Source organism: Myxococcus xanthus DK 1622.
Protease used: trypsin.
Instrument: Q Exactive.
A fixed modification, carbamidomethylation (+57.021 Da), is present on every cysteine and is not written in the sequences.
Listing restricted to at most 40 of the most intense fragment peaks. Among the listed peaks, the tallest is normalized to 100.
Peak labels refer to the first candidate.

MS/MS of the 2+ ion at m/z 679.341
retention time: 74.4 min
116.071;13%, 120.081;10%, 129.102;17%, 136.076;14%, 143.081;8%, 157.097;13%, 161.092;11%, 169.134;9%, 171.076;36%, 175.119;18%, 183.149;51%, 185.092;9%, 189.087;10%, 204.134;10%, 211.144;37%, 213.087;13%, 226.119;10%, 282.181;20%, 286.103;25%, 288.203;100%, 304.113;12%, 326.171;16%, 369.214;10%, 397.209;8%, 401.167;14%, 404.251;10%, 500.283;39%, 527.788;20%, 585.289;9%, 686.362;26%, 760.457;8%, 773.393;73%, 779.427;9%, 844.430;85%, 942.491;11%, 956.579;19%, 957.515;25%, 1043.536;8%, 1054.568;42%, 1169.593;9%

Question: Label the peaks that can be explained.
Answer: 175.119 is y1, 288.203 is y2, 500.283 is y4, 686.362 is y5, 773.393 is y6, 844.430 is y7, 957.515 is y8, 1054.568 is y9, 527.788 is y9 2+, 1169.593 is y10, 189.087 is b2, 304.113 is b3, 401.167 is b4, 585.289 is b6, 171.076 is b2-H2O, 286.103 is b3-H2O, 161.092 is a2, 183.149 is int PL-CO, 185.092 is int DP-CO, 211.144 is int PL, 213.087 is int DP, 282.181 is int PLA, 326.171 is int DPL, 369.214 is int PLAS, 397.209 is int DPLA

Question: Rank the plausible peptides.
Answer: STDPLASWPDLR
Confidence: 99%
Not ruled out: n/a
Probable co-eluting peptide: VGSATYDLFSLGK, 2+, precursor 679.35. Ions: 157.097 is b2, 204.134 is y2, 404.251 is y4, 779.427 is y7, 942.491 is y8, 1043.536 is y9